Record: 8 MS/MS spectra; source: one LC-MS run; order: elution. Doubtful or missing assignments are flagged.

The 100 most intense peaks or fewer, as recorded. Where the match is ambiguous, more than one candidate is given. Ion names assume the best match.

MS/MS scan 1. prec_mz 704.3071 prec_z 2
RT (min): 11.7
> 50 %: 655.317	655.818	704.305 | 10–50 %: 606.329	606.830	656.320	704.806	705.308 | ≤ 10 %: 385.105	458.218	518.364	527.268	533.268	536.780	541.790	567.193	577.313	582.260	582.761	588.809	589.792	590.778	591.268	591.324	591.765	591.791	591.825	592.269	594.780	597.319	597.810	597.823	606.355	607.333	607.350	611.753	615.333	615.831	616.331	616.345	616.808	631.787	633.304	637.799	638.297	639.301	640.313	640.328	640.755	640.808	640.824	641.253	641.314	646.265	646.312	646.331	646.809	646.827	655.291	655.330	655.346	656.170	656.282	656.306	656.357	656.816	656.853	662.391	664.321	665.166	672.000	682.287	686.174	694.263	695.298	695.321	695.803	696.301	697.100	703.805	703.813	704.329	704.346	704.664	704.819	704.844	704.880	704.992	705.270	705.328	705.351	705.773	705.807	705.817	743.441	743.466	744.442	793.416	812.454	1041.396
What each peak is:
y6	743.44
b5	665.17
y7-H3PO4	812.45
b5-H3PO4	567.19
b10-H3PO4++	582.26
p-H3PO4++	655.32
p-H2O++	695.30
p++	704.31
b10-H3PO4++ M+1	582.76
p-H3PO4++ M+1	655.82
p-H2O++ M+1	695.80
p-H2O++ M+2	696.30
y6 M+1	744.44
Sequence: S[Phospho]SRSS[Phospho]PELTRK [very low, 20%]; alternatively SS[Phospho]RSS[Phospho]PELTRK [very low, 15%]; alternatively SSRS[Phospho]S[Phospho]PELTRK [very low, 15%]; alternatively anything else [low, 50%]

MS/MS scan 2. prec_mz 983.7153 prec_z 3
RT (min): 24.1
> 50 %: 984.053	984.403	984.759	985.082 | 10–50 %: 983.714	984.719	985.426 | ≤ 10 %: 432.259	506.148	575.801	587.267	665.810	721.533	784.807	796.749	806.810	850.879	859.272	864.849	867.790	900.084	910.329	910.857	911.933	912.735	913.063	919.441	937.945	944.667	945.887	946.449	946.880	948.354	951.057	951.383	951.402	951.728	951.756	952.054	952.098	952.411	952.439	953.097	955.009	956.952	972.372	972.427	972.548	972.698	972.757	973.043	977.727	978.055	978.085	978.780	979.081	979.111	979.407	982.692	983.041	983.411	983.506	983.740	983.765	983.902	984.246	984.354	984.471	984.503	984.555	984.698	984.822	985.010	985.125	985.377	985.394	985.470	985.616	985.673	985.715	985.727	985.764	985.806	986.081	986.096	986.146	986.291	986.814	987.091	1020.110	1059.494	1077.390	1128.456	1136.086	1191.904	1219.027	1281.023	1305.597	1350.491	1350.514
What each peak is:
y4	432.26
y16++	864.85
y17++	948.35
p-H3PO4+++	951.06
p-H2O+++	977.73
p+++	983.71
p-H3PO4+++ M+1	951.38
p-H2O+++ M+1	978.06
Sequence: LHNENAEMDS[Phospho]DSSS[Phospho]SGTETDLHGSLR [very low, 5%]; alternatively LHNENAEMDS[Phospho]DS[Phospho]SSSGTETDLHGSLR [very low, 5%]; alternatively LHNENAEMDS[Phospho]DSS[Phospho]SSGTETDLHGSLR [very low, 5%]; alternatively LHNENAEMDSDSS[Phospho]S[Phospho]SGTETDLHGSLR [very low, 5%]; alternatively anything else [moderate, 80%]

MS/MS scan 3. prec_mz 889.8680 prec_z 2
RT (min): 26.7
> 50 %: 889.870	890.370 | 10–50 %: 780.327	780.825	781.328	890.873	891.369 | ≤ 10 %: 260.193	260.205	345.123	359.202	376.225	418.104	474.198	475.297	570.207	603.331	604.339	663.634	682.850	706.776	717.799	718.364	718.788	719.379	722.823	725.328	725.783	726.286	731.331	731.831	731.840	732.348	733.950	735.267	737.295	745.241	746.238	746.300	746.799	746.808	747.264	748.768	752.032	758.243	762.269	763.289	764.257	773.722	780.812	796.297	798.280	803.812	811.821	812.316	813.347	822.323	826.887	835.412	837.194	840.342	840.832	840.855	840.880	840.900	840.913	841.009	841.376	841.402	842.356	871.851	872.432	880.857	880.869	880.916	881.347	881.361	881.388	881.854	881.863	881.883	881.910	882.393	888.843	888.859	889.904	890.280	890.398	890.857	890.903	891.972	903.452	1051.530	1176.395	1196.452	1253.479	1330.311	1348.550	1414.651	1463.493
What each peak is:
y2	260.19
y5	603.33
y6	718.36
y8	903.45
y12++	717.80
y13++	746.30
y14++	811.82
y15++	840.34
b11	1176.40
y13-H2O++	737.30
p-H3PO4++	840.88
p-H2O++	880.87
p-NH3++	881.35
p++	889.87
y5 M+1	604.34
y13++ M+1	746.80
y13++ M+1	746.81
y14++ M+1	812.32
p-NH3++ M+1	881.85
p++ M+1	890.37
p++ M+2	890.87
p++ M+3	891.37
Sequence: VGMGSS[Phospho]YNGQDEVDIK [low, 40%]; alternatively VGMGSSY[Phospho]NGQDEVDIK [very low, 30%]; alternatively VGMGS[Phospho]SYNGQDEVDIK [very low, 30%]

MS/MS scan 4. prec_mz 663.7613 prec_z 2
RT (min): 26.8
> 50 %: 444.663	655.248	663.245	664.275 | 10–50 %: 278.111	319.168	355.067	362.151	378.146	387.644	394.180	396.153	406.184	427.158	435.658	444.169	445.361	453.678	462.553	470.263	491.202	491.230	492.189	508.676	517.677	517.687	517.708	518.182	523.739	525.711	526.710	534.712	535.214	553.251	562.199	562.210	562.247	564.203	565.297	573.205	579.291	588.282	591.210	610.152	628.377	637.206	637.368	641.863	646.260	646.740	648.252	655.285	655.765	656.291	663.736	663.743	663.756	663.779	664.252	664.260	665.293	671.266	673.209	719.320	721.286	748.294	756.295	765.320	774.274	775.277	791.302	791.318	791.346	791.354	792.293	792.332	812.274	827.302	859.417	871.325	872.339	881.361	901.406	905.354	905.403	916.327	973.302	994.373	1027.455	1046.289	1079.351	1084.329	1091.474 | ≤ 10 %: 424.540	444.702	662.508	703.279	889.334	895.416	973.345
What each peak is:
y3	319.17
y4	562.20
y6	791.30
y6++	396.15
y7	905.35
y8++	534.71
b6	765.32
y6-NH3	774.27
y6-NH3++	387.64
y7-H2O++	444.17
y7-NH3++	444.66
y8-H2O++	525.71
b5-H2O	646.26
b6-NH3	748.29
a3	394.18
p-NH3++	655.25
p++	663.76
p++ M+1	664.25
p++ M+1	664.26
y6-NH3 M+1	775.28
Sequence: [Gln->pyro-Glu]-QFYNQTY[Phospho]GSR [high, 95%]
Matched intensity: 28%
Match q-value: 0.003

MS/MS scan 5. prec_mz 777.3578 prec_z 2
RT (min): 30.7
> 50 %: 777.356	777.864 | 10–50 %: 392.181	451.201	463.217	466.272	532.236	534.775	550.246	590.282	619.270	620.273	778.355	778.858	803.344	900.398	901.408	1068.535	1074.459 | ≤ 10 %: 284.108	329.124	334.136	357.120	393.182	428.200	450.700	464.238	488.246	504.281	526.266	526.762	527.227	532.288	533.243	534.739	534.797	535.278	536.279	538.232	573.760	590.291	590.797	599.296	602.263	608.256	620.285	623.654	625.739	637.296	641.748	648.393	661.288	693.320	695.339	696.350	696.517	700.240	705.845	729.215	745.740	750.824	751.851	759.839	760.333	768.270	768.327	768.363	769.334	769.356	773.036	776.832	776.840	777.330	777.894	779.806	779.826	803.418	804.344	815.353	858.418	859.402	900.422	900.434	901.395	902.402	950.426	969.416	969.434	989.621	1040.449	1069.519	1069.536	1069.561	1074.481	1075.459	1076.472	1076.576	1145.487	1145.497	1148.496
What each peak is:
y3	466.27
y5	695.34
y6	858.42
y8	1068.54
y8++	534.78
y9++	599.30
b2	357.12
y8-NH3++	526.27
y9-H2O++	590.29
a2	329.12
p-H2O++	768.36
p++	777.36
y8++ M+1	535.28
y9-H2O++ M+1	590.80
y8 M+1	1069.54
Sequence: Y[Phospho]LEPLYNDYRK [high, 90%]
Matched intensity: 18%
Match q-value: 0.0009

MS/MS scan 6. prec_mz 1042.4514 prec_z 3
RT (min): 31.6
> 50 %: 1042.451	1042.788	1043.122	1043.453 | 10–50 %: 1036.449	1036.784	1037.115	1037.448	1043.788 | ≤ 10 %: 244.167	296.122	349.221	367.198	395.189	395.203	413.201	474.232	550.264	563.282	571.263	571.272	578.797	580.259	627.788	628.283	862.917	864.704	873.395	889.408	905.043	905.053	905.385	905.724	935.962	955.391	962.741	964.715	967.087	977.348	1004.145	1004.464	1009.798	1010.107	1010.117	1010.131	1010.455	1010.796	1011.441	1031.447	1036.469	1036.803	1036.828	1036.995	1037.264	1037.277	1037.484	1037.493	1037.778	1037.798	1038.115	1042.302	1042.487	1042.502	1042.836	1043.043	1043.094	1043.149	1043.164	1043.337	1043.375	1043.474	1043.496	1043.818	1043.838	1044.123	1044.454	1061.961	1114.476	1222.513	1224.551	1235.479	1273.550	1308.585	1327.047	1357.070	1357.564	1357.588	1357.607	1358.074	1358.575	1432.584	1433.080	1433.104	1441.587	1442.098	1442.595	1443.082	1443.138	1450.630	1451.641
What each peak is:
y2	244.17
y5	571.27
y24++	1357.07
y26+++	967.09
b4	413.20
b26++	1441.59
y25-H3PO4++	1357.59
b3-H2O	296.12
b4-H2O	395.19
b6-H2O	563.28
b26-H2O++	1432.58
b26-NH3++	1433.10
p-H3PO4+++	1009.80
p-H2O+++	1036.45
p+++	1042.45
internal TYER	550.26
p-H3PO4+++ M+1	1010.13
p-H2O+++ M+1	1036.78
p+++ M+1	1042.79
y24++ M+1	1357.56
y24++ M+2	1358.07
y24++ M+3	1358.58
b26-H2O++ M+1	1433.08
b26++ M+1	1442.10
b26++ M+2	1442.60
Sequence: EPSVPASC[Carbamidomethyl]AVSATYERS[Phospho]PS[Phospho]PAHLPDDPK [very low, 30%]; alternatively EPSVPASC[Carbamidomethyl]AVSATY[Phospho]ERS[Phospho]PSPAHLPDDPK [very low, 20%]; alternatively EPSVPASC[Carbamidomethyl]AVSATY[Phospho]ERSPS[Phospho]PAHLPDDPK [very low, 15%]; alternatively EPSVPASC[Carbamidomethyl]AVS[Phospho]ATYERS[Phospho]PSPAHLPDDPK [very low, 5%]; alternatively anything else [very low, 30%]

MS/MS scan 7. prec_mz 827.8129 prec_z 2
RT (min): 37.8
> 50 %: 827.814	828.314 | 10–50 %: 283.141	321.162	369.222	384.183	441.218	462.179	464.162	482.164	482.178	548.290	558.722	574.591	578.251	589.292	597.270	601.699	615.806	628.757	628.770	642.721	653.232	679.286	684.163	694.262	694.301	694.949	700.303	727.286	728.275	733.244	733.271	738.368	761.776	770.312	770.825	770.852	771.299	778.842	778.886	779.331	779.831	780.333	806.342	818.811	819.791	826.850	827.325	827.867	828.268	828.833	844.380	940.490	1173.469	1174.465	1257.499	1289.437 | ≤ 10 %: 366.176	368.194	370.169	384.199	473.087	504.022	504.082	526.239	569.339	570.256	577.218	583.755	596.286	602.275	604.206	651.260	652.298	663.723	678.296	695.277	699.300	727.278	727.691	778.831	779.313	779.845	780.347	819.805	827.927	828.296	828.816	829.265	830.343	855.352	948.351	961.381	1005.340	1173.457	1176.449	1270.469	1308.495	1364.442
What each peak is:
y3	441.22
y4	570.26
y5	699.30
y6	830.34
y7	961.38
y9	1173.46
y11++	727.28
b4	482.16
y10-H3PO4++	628.76
y11-H3PO4++	678.30
y12-H2O++	761.78
b3-H2O	283.14
b4-H3PO4	384.18
b4-H2O	464.16
p-H3PO4++	778.83
p-H2O++	818.81
p++	827.81
internal PDMME	604.21
Sequence: NSVT[Phospho]PDMMEEMYK [very high, 99%]
Matched intensity: 23%
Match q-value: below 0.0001

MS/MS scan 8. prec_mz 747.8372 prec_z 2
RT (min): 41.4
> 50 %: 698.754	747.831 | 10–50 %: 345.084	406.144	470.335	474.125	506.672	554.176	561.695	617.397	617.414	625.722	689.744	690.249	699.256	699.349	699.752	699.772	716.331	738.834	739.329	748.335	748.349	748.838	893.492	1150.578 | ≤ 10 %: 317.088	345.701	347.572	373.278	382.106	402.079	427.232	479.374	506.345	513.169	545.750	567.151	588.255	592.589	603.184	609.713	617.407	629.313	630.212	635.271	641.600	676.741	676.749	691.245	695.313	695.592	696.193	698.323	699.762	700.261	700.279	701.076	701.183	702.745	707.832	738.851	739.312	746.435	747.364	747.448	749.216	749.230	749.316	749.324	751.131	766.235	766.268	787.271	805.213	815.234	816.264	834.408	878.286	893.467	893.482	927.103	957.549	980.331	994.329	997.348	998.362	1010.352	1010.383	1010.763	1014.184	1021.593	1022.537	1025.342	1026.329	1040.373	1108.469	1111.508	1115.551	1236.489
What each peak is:
y3	373.28
y4	470.34
y5	617.41
y7	893.48
y9	1150.58
b2	345.08
b3	474.13
b7	1025.34
a2	317.09
p-H2O++	738.83
p-NH3++	739.31
p++	747.83
p++ M+1	748.34
p++ M+2	748.84
Sequence: TY[Phospho]EQM[Oxidation]EFPLLK [high, 90%]
Matched intensity: 22%

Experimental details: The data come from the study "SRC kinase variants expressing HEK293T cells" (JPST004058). The sample is from Homo sapiens. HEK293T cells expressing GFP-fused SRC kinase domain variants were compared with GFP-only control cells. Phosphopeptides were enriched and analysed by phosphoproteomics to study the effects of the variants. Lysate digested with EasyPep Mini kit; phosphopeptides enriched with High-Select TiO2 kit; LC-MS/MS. Experimental condition: strain: HEK293T; material: cell lysate; extract: TiO2 phosphopeptide enrichment. The digest was prepared with trypsin.